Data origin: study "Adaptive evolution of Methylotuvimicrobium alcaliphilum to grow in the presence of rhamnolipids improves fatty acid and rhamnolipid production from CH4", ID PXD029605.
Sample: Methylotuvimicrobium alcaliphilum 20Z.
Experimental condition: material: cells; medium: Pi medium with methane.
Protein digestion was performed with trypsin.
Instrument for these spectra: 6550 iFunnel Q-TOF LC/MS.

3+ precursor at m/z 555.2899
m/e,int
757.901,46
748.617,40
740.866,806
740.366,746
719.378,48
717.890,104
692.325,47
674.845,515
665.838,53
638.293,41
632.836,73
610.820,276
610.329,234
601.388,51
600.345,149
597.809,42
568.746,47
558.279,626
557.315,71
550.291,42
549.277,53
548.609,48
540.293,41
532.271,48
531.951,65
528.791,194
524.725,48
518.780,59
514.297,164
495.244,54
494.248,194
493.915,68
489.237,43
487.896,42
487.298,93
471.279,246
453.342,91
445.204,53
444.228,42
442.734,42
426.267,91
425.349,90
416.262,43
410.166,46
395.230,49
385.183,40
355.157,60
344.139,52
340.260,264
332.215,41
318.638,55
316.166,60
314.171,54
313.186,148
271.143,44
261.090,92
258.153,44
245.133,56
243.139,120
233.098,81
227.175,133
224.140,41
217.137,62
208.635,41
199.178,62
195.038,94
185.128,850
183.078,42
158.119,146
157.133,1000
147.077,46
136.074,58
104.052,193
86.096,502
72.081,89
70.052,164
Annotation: 471.279 (y8++); 528.791 (y9++); 610.329 (y10++); 674.845 (y11++); 740.366 (y12++); 493.915 (y12+++); 185.128 (b2); 316.166 (b3); 445.204 (b4); 665.838 (y11-H2O++); 157.133 (a2); 549.277 (parent-H2O+++); 217.137 (int. LM-CO); 245.133 (int. LM); 261.090 (int. ME); 314.171 (int. EAL); 86.096 (immonium L/I); 104.052 (immonium M); 136.074 (immonium Y); 740.866 (y12++ M+1)
Possible identities: {"ALMEYDEALRPSLR": "good"}
Chemical formula: C72H118N20O23S | Calculated mass: 1662.8399 Da | Matched intensity: 55% | Backbone bonds with an ion: 5 of 13 | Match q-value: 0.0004 | Protein match: Small ribosomal subunit protein uS9 (rpsI, G4SUE8) | Organism: Methylotuvimicrobium alcaliphilum | Observed mass: 1662.848 Da